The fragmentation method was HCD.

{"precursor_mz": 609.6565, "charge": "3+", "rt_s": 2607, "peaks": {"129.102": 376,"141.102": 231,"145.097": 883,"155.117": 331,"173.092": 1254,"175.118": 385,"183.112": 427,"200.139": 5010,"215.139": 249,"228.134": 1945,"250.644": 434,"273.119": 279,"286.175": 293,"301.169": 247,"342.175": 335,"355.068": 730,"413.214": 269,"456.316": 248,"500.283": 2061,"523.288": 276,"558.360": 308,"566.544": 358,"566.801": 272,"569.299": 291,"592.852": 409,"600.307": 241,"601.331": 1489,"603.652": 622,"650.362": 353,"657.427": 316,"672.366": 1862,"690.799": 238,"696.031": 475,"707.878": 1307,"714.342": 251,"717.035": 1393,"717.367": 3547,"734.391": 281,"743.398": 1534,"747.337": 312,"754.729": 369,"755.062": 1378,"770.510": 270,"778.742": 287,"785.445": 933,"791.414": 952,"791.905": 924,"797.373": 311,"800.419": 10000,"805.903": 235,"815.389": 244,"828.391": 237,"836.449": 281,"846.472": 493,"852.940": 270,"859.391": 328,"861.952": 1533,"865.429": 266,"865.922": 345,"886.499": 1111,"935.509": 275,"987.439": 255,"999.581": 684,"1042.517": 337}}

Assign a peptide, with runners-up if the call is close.
NINADDGKITLATPLDR, 99%

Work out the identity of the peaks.
175.118,y1+
500.283,y4+
250.644,y4++
601.331,y5+
301.169,y5++
672.366,y6+
785.445,y7+
886.499,y8+
999.581,y9+
592.852,y11++
650.362,y12++
707.878,y13++
743.398,y14++
800.419,y15++
228.134,b2+
342.175,b3+
413.214,b4+
828.391,b8+
1042.517,b10+
273.119,y2-NH3+
734.391,y14-H2O++
791.414,y15-H2O++
791.905,y15-NH3++
569.299,b11-H2O++
200.139,a2+
603.652,prec-H2O+++
145.097,int(AT-CO)
173.092,int(AT)
215.139,int(IT)
286.175,int(TLA)
456.316,int(KITL)

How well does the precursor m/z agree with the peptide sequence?
The computed m/z is 609.6584; the error is therefore -3.1 ppm.

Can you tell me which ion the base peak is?
What appears at m/z 800.419 is y15++, namely the last 15 residues (NADDGKITLATPLDR), charge 2+.

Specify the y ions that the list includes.
y1, y4, y5, y6, y7, y8, y9, y11, y12, y13, y14 and y15.